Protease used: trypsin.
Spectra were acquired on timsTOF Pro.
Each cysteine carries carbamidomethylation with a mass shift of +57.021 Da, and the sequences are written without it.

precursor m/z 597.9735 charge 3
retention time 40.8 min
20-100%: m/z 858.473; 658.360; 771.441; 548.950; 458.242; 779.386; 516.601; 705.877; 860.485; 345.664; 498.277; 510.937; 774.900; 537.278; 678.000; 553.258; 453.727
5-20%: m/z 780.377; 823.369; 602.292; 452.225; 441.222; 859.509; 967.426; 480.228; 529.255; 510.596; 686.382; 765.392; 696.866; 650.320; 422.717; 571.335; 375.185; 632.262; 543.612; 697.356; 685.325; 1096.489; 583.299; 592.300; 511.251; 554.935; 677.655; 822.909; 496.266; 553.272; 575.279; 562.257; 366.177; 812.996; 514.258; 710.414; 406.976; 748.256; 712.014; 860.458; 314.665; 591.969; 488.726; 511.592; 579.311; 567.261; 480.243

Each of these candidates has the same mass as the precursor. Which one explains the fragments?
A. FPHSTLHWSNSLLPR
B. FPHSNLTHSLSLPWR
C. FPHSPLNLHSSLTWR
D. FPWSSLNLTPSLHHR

The answer is B, FPHSNLTHSLSLPWR. The counts of b and y ions that match are 1 for A, 8 for B, 1 for C and 0 for D.

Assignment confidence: 99%
Peak assignments: 441.222: y3-NH3+, 452.225: internal HSNL, 458.242: y3+, 498.277: y8++, 511.251: b9++, 516.601: y13+++, 571.335: y4+, 591.969: precursor-H2O+++, 592.300: precursor-NH3+++, 602.292: b11-H2O++, 650.320: internal PHSNLT, 658.360: y5+, 696.866: y12-H2O++, 697.356: y12-NH3++, 705.877: y12++, 765.392: y13-H2O++, 771.441: y6+, 779.386: b7-H2O+, 780.377: b7-NH3+, 858.473: y7+